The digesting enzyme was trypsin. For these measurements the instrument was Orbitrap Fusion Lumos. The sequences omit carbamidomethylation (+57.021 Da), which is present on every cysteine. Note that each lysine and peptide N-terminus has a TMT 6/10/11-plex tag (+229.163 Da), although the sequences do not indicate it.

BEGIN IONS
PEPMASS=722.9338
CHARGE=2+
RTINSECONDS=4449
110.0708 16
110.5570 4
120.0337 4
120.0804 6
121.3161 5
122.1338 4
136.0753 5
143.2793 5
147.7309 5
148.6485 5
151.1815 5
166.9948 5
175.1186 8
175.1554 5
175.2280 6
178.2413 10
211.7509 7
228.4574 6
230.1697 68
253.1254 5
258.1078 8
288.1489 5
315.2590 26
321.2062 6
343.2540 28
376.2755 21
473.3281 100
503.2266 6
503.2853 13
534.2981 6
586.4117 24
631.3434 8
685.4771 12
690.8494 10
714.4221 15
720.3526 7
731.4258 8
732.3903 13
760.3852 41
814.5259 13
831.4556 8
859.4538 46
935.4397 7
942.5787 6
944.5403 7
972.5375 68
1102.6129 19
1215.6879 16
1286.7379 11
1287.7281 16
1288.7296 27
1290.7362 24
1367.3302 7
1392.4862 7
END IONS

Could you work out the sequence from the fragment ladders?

Precursor neutral mass is 1443.853 Da (m/z 722.9338, charge state 2+).

The y ladder begins at 19.018 (water plus a proton) and is read from the C-terminus:
y1 376.2755: +357.2577 = K(+229.16)
y2 473.3281: +97.0526 = P
y3 586.4117: +113.0836 = L/I
y4 685.4771: +99.0654 = V
y5 814.5259: +129.0488 = E
y6 942.5787: +128.0528 = Q
y7 1102.6129: +160.0342 = C(+57.02)
Last y -> MH+ (whole peptide): 342.25 = L/I with the terminal +229.16

The b ions, taken from the N-terminus, build up from a proton (1.007):
b1 343.2540: +342.2467 = L/I with the terminal +229.16
b2 503.2853: +160.0313 = C(+57.02)
b3 631.3434: +128.0581 = Q
b4 760.3852: +129.0418 = E
b5 859.4538: +99.0686 = V
b6 972.5375: +113.0837 = L/I
From the end of the b ladder to the whole peptide (MH+, less water): 454.31 = a gap consistent with K(+229.16) + P

Peptide match ICQEVLPK; calc. mass 1443.853 Da. Telling L from I takes more than these masses.

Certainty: 99%
Annotation:
ion	m/z
y2	473.3281
b6	972.5375
intact tag	230.1697
b5	859.4538
b4	760.3852
b1	343.2540
a1	315.2590
y3	586.4117
y1	376.2755
y7	1102.6129
prec-17(2+)	714.4221
a4	732.3903
b2	503.2853
y5	814.5259
y4	685.4771
a5	831.4556
b3	631.3434
internal QE	258.1078
a6	944.5403
y6	942.5787